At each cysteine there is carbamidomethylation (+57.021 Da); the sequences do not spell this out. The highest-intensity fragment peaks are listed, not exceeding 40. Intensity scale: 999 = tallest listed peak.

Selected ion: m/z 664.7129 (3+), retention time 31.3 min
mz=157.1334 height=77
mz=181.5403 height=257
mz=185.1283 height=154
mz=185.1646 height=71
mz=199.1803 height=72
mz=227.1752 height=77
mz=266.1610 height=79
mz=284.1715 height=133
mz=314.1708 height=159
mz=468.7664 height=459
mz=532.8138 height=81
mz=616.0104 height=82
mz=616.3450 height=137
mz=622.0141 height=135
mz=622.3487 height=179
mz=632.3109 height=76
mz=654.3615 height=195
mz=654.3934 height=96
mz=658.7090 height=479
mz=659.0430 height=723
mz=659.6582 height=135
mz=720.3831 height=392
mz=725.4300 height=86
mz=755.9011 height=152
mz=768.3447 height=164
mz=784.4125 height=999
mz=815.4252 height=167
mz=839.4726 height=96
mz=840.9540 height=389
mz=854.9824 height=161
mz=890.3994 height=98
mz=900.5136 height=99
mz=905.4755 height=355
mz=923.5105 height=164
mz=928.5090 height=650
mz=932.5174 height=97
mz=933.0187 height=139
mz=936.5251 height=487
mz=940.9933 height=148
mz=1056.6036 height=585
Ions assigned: 284.1715 [y(2)], 654.3934 [y(6)], 725.4300 [y(7)], 839.4726 [y(8)], 936.5251 [y(9)], 468.7664 [y(9)++], 532.8138 [y(10)++], 815.4252 [b(7)], 928.5090 [b(8)], 1056.6036 [b(9)], 854.9824 [b(16)++], 923.5105 [b(17)++], 266.1610 [y(2)-H2O], 900.5136 [a(8)], 658.7090 [prec-H2O+++], 659.0430 [prec-NH3+++], 157.1334 [AL-CO internal], 185.1283 [AL internal], 199.1803 [LL-CO internal], 227.1752 [LL internal]
Candidates, best first: {"STIDRELLKPNASVALHK": "very likely"}
Mods: none; Formula: C87H150N26O27; Monoisotopic mass: 1991.1164 Da; Mass error: +0.2 ppm; Explained intensity: 53%; Bond coverage: 8 of 17; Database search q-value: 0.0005; Species: Homo sapiens; Observed mass: 1991.117 Da; Order not shown by the fragments: S1-L7, S13-L16

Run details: Source species: Homo sapiens. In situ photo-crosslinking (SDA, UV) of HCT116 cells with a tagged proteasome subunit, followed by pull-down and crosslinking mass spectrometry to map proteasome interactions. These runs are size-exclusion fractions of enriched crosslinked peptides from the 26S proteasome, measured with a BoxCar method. Experimental condition: treatment: in situ SDA crosslinking with UV; fraction: SEC fraction 8. The protease used was trypsin. Analysis was carried out on Orbitrap Eclipse.